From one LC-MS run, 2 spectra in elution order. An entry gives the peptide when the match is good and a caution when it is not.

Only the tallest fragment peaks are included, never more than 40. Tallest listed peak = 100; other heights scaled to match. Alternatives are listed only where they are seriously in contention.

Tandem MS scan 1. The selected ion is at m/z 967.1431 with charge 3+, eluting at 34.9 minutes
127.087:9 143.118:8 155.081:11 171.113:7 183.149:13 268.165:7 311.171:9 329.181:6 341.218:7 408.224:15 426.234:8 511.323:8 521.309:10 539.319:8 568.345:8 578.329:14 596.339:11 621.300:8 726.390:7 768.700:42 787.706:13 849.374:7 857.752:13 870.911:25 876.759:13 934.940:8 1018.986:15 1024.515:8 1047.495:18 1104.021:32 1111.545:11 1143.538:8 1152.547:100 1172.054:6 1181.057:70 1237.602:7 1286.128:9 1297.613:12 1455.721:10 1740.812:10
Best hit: not identified

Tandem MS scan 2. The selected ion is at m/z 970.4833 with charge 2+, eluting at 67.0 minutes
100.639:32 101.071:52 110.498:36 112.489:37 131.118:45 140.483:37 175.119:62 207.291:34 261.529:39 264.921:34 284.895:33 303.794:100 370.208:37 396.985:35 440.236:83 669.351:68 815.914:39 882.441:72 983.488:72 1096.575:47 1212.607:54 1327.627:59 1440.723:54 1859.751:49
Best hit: no confident match

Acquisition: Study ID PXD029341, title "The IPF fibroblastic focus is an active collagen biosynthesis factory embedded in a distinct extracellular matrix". Species sampled: Homo sapiens. Conditions of this sample: material: lung tissue, laser capture microdissected; clinical group: idiopathic pulmonary fibrosis. The digesting enzyme was trypsin. How were the spectra acquired? On Q Exactive HF, using HCD.